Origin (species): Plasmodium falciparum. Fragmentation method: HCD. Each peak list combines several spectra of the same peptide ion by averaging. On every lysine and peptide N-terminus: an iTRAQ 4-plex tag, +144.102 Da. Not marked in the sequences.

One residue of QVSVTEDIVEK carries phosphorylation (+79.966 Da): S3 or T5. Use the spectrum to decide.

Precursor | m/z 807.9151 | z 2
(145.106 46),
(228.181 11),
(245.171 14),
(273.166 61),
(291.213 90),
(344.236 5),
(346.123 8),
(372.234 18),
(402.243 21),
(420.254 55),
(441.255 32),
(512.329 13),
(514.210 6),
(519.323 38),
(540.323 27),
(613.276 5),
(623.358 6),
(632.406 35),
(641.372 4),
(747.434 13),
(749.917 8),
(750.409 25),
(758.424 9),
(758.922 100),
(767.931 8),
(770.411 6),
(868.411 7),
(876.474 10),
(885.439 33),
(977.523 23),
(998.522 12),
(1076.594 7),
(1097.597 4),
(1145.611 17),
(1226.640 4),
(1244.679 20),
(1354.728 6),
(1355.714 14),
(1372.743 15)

What is seen for y7 at 977.523 and y8 at 1076.594 fits S3 and does not fit T5. The modification is placed on S3, which gives QVS(ph)VTEDIVEK.

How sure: 0.99
Assignments: 291.213 = y1, 420.254 = y2, 519.323 = y3, 632.406 = y4, 747.434 = y5, 876.474 = y6, 977.523 = y7, 1076.594 = y8, 273.166 = b1, 372.234 = b2, 402.243 = y2-H2O, 1145.611 = y9-H3PO4, 1244.679 = y10-H3PO4, 441.255 = b3-H3PO4, 540.323 = b4-H3PO4, 641.372 = b5-H3PO4, 770.411 = b6-H3PO4, 885.439 = b7-H3PO4, 998.522 = b8-H3PO4, 1097.597 = b9-H3PO4, 1226.640 = b10-H3PO4, 245.171 = a1, 344.236 = a2, 758.922 = prec-H3PO4++, 346.123 = TED internal, 145.106 = tag ion